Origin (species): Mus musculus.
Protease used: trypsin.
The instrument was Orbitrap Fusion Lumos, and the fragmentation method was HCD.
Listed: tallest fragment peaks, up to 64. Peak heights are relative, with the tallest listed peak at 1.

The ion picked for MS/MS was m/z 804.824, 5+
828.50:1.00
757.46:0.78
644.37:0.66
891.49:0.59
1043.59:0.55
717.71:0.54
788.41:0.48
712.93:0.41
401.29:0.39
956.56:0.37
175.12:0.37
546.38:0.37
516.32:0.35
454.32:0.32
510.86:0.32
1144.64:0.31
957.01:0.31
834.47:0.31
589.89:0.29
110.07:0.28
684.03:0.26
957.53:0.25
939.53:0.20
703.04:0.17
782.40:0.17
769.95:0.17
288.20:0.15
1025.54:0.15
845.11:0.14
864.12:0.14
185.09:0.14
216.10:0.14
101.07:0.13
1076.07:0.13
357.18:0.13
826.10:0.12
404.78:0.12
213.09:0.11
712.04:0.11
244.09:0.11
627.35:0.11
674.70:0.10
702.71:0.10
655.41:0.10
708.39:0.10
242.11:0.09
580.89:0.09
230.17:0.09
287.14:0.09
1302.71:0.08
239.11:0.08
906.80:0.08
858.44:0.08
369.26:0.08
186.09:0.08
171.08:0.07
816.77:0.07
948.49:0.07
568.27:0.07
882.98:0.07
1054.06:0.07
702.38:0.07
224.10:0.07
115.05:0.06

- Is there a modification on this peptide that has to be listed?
  Yes, report a TMTpro tag on the N-terminus and a TMTpro tag on K1.

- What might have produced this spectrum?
  (+304.21)-K(+304.21)AVLASMDNENMHTPDIGGQGTTSQAIQDIIR
Match confidence: secure

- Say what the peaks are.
  175.12	y1
288.20	y2
401.29	y3
516.32	y4
644.37	y5
757.46	y6
828.50	y7
956.56	y8
1043.59	y9
1144.64	y10
1302.71	y12
369.26	b1(2+)
404.78	b2(2+)
454.32	b3(2+)
510.86	b4(2+)
546.38	b5(2+)
589.89	b6(2+)
655.41	b7(2+)
712.93	b8(2+)
769.95	b9(2+)
834.47	b10(2+)
891.49	b11(2+)
957.01	b12(2+)
1025.54	b13(2+)
684.03	b13(3+)
1076.07	b14(2+)
717.71	b14(3+)
788.41	b16(3+)
826.10	b17(3+)
845.11	b18(3+)
864.12	b19(3+)
906.80	b20(3+)
627.35	y5-NH3
939.53	y8-NH3
580.89	b6-H2O(2+)
882.98	b11-NH3(2+)
948.49	b12-NH3(2+)
115.05	int GG
185.09	int PD-CO
186.09	int GQ
213.09	int PD
216.10	int SQ
239.11	int HT
244.09	int NE
287.14	int QGT
357.18	int IQD
568.27	int PDIGGQ
101.07	Imm-Q
110.07	Imm-H

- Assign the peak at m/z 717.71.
  m/z: 717.71 | Ion: b14(3+) | Description: the first 14 residues (KAVLASMDNENMHT), charge 3+

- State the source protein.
  Isocitrate dehydrogenase [NAD] subunit gamma 1, mitochondrial (Idh3g, P70404), residues 350 to 381.

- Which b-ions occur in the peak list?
  b1, b2, b3, b4, b5, b6, b7, b8, b9, b10, b11, b12, b13, b14, b16, b17, b18, b19 and b20.

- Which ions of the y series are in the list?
  y1, y2, y3, y4, y5, y6, y7, y8, y9, y10 and y12.